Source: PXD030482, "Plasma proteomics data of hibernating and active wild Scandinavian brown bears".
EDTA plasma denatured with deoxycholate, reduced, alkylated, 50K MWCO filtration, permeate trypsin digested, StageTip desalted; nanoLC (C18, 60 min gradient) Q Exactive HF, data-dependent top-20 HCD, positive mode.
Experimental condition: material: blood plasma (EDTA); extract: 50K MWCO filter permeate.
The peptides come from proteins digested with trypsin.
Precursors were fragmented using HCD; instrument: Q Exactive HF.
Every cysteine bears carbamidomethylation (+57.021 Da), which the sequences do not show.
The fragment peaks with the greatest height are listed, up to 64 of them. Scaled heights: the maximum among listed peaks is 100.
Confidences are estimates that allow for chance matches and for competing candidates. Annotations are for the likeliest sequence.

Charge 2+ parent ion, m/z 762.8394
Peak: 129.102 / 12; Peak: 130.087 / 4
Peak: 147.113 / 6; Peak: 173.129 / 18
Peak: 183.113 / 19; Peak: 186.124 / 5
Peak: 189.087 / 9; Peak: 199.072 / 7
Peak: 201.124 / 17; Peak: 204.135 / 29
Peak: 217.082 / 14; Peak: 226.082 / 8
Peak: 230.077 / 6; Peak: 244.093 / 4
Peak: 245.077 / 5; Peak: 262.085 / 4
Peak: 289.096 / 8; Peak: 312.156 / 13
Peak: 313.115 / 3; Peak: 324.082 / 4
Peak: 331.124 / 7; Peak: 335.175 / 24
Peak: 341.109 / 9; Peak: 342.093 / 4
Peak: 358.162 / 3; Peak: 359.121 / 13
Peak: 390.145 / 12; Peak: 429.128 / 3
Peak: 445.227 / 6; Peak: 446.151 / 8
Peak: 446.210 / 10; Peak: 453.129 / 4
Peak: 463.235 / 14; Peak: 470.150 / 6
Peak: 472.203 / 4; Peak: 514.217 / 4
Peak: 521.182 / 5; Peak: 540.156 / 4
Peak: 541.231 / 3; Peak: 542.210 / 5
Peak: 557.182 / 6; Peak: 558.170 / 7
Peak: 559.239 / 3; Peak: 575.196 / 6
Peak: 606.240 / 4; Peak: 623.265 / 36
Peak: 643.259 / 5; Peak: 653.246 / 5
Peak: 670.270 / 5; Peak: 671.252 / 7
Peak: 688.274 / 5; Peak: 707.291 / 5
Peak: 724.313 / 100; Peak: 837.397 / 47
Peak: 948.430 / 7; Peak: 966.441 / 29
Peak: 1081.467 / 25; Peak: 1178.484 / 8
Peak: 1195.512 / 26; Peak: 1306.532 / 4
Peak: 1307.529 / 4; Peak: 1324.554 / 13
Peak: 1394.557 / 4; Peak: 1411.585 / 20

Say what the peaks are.
* 147.113 = y1 +K
* 204.135 = y2 +G
* 335.175 = y3 +M
* 463.235 = y4 +Q
* 623.265 = y5 +C
* 724.313 = y6 +T
* 837.397 = y7 +I
* 966.441 = y8 +E
* 1081.467 = y9 +D
* 1195.512 = y10 +N
* 1324.554 = y11 +E
* 1411.585 = y12 +S
* 201.124 = b2 +IS
* 559.239 = b5 +END
* 688.274 = b6 +E
* 129.102 = y1-18
* 130.087 = y1-17
* 186.124 = y2-18
* 445.227 = y4-18
* 446.210 = y4-17
* 606.240 = y5-17
* 707.291 = y6-17
* 948.430 = y8-18
* 1178.484 = y10-17
* 1306.532 = y11-18
* 1307.529 = y11-17
* 1394.557 = y12-17
* 183.113 = b2-18
* 312.156 = b3-18
* 542.210 = b5-17
* 670.270 = b6-18
* 671.252 = b6-17
* 173.129 = a2
* 189.087 = int(SE-28)
* 199.072 = int(SE-18)
* 217.082 = int(SE)
* 226.082 = int(EN-18)
* 230.077 = int(ND)
* 244.093 = int(EN)
* 245.077 = int(DE)
* 262.085 = int(TC)
* 289.096 = int(CQ)
* 313.115 = int(SEN-18)
* 331.124 = int(SEN)
* 341.109 = int(END-18)
* 358.162 = int(DEI)
* 359.121 = int(END)
* 390.145 = int(TCQ)
* 446.151 = int(SEND)
* 472.203 = int(NDEI)
* 521.182 = int(TCQM)

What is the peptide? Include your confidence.
ISENDEITCQMGK
Confidence: 0.99

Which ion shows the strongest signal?
m/z 724.313 is labelled y6, which refers to the last 6 residues (TCQMGK), charge 1+.

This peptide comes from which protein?
Complement factor H (CFH, A0A452TER0, Ursus maritimus), residues 905 to 917.